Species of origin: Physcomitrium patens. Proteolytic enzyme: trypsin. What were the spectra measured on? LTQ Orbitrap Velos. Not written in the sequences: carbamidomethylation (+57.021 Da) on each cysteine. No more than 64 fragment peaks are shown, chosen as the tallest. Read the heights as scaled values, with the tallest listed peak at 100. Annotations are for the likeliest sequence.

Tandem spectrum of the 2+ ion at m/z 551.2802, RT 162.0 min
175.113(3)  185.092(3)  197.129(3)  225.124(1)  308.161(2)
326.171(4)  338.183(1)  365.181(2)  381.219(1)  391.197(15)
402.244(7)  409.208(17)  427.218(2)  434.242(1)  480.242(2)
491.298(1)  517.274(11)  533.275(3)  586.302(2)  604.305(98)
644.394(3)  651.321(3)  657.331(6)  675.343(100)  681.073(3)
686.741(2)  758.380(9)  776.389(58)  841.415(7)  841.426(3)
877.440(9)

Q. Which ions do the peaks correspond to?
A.
m/z 402.244: y3 +NLR
m/z 517.274: y4 +D
m/z 604.305: y5 +S
m/z 675.343: y6 +A
m/z 776.389: y7 +T
m/z 877.440: y8 +T
m/z 225.124: b2 +(pyro)-QI
m/z 326.171: b3 +T
m/z 427.218: b4 +T
m/z 586.302: y5-H2O
m/z 657.331: y6-H2O
m/z 758.380: y7-H2O
m/z 308.161: b3-H2O
m/z 409.208: b4-H2O
m/z 480.242: b5-H2O
m/z 197.129: a2

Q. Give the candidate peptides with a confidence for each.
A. (pyro)-QITTASDNLR - firm, 99%

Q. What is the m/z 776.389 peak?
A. m/z 776.389 = y7; the last 7 residues (TASDNLR), charge 1+.

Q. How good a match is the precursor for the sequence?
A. Calculation gives m/z 551.2804, hence an error of -0.3 ppm.

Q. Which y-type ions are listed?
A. y3, y4, y5, y6, y7 and y8.